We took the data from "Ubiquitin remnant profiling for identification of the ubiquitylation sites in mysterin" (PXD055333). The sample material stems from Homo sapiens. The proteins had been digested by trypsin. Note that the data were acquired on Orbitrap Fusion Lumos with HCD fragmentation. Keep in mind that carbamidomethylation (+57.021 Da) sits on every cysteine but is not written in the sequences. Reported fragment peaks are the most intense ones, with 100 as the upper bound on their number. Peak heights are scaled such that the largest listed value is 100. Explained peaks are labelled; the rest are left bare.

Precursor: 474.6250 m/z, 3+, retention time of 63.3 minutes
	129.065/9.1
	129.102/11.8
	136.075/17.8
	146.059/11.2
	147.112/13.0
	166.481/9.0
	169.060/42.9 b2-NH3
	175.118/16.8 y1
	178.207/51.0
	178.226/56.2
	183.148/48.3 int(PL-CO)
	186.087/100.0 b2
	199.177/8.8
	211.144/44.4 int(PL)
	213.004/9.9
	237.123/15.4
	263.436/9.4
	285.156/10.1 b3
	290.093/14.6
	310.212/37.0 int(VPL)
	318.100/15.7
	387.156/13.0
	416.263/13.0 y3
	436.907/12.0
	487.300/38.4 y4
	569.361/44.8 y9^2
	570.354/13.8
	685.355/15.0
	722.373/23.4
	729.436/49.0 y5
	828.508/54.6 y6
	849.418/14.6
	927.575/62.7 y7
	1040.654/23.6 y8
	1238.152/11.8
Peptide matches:
1) GQVPLVVK[GG]ALQR 0.99
Modifications: a diglycine remnant of ubiquitin on K8
Intensity explained: 62%
Bonds covered: 9 of 11
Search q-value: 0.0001
Protein: Cullin-associated NEDD8-dissociated protein 2 (CAND2, O75155)
Neutral mass: 1420.853 Da
Order not shown by the fragments: G1-Q2, L10-Q11